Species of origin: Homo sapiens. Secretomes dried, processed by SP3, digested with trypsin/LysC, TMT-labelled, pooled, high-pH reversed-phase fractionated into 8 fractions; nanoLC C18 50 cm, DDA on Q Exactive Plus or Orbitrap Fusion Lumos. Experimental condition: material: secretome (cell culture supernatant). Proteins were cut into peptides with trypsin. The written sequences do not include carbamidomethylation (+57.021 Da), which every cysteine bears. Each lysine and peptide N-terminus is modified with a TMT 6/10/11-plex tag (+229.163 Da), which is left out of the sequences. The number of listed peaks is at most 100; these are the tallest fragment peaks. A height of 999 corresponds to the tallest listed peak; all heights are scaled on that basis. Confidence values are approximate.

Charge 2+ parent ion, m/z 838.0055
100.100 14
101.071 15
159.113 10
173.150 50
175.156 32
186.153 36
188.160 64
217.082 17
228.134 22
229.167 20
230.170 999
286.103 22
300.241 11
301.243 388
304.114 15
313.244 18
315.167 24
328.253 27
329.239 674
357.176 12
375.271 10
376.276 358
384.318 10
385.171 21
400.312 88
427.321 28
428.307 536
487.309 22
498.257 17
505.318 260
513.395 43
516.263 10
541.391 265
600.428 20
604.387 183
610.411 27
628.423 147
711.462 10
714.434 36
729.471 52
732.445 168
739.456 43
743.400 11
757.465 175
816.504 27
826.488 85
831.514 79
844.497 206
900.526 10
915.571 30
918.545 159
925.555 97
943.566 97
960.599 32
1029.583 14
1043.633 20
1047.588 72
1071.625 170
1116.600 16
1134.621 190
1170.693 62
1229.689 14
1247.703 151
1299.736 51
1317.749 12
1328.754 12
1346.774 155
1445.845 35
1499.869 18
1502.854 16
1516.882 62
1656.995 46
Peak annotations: y1 (376.276), y2 (505.318), y3 (604.387), y4 (732.445), y5 (831.514), y6 (918.545), y7 (1047.588), y8 (1134.621), y9 (1247.703), y10 (1346.774), b1 (329.239), b2 (428.307), b3 (541.391), b4 (628.423), b5 (757.465), b6 (844.497), b7 (943.566), b8 (1071.625), b9 (1170.693), b10 (1299.736), y2-H2O (487.309), y4-H2O (714.434), y7-H2O (1029.583), y8-H2O (1116.600), y9-H2O (1229.689), y10-H2O (1328.754), b4-H2O (610.411), b5-H2O (739.456), b6-H2O (826.488), b7-H2O (925.555), a1 (301.243), a2 (400.312), a3 (513.395), a4 (600.428), a5 (729.471), a6 (816.504), a7 (915.571), a8 (1043.633), int. SE (217.082), int. VQ (228.134), int. SES-H2O (286.103), int. SES (304.114), int. SVQ (315.167), int. QVE (357.176), Imm-Q (101.071), intact tag (230.170)
Putative peptide: VVLSESVQVEK (99%)
Mods: only the fixed ones
Elemental formula: C69[13C]8H133N15[15N]2O23
Mass error: -0.3 ppm
Intensity explained: 91%
Backbone bonds with an ion: 10 of 10
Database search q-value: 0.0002
Measured neutral mass: 1673.996 Da
Order not shown by the fragments: none